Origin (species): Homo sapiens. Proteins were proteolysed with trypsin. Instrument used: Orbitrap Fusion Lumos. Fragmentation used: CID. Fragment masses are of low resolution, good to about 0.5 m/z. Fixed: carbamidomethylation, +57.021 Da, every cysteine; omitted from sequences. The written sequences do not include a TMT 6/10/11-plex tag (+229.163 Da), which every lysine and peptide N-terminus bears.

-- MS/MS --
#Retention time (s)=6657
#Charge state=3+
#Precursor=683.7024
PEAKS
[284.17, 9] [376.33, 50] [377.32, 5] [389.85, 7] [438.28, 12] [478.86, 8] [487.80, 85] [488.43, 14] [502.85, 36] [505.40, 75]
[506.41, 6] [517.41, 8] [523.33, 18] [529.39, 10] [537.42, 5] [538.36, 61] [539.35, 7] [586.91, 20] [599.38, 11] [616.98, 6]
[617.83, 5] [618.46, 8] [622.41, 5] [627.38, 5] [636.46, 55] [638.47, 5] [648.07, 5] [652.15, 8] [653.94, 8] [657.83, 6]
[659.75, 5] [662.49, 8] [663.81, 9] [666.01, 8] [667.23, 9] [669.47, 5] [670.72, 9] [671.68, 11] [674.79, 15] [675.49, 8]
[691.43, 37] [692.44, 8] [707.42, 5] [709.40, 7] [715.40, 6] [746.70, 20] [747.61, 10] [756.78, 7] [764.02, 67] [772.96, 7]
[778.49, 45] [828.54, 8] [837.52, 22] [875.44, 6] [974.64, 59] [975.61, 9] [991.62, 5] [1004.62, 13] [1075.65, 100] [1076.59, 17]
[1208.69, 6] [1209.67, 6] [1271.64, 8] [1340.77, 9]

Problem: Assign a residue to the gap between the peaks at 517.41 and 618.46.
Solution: The spacing comes out at 101.05. That corresponds to threonine (T), residue mass 101.05.

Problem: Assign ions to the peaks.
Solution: y1 (376.33), y2 (505.40), y3 (691.43), y4 (778.49), y4²⁺ (389.85), y6 (974.64), y6²⁺ (487.80), y7²⁺ (523.33), b3 (517.41), b4 (618.46), b6 (875.44), b6²⁺ (438.28), b7 (1004.62), b7²⁺ (502.85), b8 (1075.65), b8²⁺ (538.36), b9²⁺ (586.91), b10 (1271.64), b10²⁺ (636.46), b12²⁺ (772.96), b13²⁺ (837.52), y10-H2O²⁺ (707.42), b8-H2O²⁺ (529.39), b10-H2O²⁺ (627.38), b11-H2O (1340.77), b12-H2O²⁺ (764.02), b13-H2O²⁺ (828.54), y1 13C (377.32), y2 13C (506.41), y3 13C (692.44), y6 13C (975.61), b8 13C (1076.59)

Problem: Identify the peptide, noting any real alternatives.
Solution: SSLTQEEAPVSWEK, 0.99

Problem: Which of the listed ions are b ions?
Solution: b3, b4, b6, b7, b8, b9, b10, b12 and b13.

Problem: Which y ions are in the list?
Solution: y1, y2, y3, y4, y6 and y7.

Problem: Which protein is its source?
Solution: Putative Polycomb group protein ASXL2 (ASXL2, Q76L83), residues 570 to 583.

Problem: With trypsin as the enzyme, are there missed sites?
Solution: Zero.